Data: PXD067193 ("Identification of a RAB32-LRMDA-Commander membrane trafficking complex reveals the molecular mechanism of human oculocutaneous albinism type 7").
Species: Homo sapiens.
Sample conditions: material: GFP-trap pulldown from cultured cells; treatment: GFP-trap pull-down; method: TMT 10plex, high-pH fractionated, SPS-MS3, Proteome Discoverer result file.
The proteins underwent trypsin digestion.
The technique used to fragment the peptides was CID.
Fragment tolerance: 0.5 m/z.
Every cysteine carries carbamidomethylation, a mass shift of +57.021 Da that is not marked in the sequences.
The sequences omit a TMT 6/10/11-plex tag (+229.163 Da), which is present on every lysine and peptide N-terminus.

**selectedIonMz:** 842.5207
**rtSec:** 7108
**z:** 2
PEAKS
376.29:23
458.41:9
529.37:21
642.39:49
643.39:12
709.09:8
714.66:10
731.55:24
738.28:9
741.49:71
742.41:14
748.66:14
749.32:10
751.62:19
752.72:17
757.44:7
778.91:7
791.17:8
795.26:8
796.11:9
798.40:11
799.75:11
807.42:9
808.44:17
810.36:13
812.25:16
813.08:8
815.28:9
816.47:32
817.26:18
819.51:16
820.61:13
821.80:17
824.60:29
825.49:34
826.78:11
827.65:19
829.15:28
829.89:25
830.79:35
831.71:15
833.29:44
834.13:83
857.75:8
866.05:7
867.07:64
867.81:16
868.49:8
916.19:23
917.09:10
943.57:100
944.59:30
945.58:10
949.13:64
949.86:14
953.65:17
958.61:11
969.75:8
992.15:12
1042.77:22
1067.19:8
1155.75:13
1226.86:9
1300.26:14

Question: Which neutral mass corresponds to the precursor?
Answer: With 1.00728 as the proton mass, (m/z − 1.00728) × 2 = 1683.027 Da.

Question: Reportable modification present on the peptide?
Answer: Modifications to report: none.

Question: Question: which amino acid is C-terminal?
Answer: Residue: lysine (K).

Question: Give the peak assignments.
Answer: y1 (376.29) | b2 (458.41) | b3 (529.37) | b4 (642.39) | b4 iso1 (643.39) | y4 (731.55) | b5 (741.49) | b5 iso1 (742.41) | prec-H2O(2+) (833.29) | y6 (943.57) | y6 iso1 (944.59) | b7 (953.65) | y7 (1042.77) | y8 (1155.75) | y9 (1226.86)

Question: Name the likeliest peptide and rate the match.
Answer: {"DLALVPDELLK": 0.98}

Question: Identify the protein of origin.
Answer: Microtubule-associated serine/threonine-protein kinase 2 (MAST2, Q6P0Q8), residues 1786 to 1796.